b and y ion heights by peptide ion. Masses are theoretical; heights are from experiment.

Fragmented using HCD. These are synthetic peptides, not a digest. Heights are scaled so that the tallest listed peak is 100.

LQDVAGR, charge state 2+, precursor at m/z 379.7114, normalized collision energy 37
175.1190 (I=55) <y1>
232.1404 (I=22) <y2>
242.1499 (I=12) <b2>
303.1775 (I=51) <y3>
402.2459 (I=100) <y4>
517.2729 (I=96) <y5>
645.3315 (I=30) <y6>

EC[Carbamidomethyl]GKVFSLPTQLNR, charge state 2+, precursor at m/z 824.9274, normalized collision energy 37
175.1190 (I=19) <y1>
289.1619 (I=7) <y2>
290.0805 (I=16) <b2>
347.1020 (I=3) <b3>
402.2459 (I=5) <y3>
475.1969 (I=4) <b4>
530.3045 (I=5) <y4>
574.2654 (I=12) <b5>
631.3522 (I=5) <y5>
721.3338 (I=1) <b6>
728.4050 (I=78) <y6>
841.4890 (I=19) <y7>
928.5211 (I=56) <y8>
1075.5895 (I=100) <y9>
1174.6578 (I=57) <y10>
1302.7528 (I=3) <y11>
1359.7743 (I=8) <y12>

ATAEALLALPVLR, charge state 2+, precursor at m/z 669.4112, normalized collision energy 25
173.0921 (I=5) <b2>
175.1190 (I=4) <y1>
244.1292 (I=3) <b3>
288.2030 (I=2) <y2>
373.1718 (I=15) <b4>
444.2089 (I=22) <b5>
484.3242 (I=70) <y4>
557.2930 (I=33) <b6>
583.3688 (I=1) <y11^2>
597.4083 (I=56) <y5>
668.4454 (I=100) <y6>
670.3770 (I=22) <b7>
741.4141 (I=19) <b8>
781.5294 (I=68) <y7>
854.4982 (I=7) <b9>
894.6135 (I=30) <y8>
965.6506 (I=17) <y9>
1094.6932 (I=4) <y10>
1165.7303 (I=3) <y11>

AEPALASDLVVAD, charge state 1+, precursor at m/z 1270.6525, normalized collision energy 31
201.0870 (I=8) <b2>
298.1397 (I=16) <b3>
369.1768 (I=25) <b4>
482.2609 (I=69) <b5>
553.2980 (I=89) <b6>
755.3570 (I=57) <b8>
868.4411 (I=100) <b9>
967.5095 (I=71) <b10>
1066.5779 (I=12) <b11>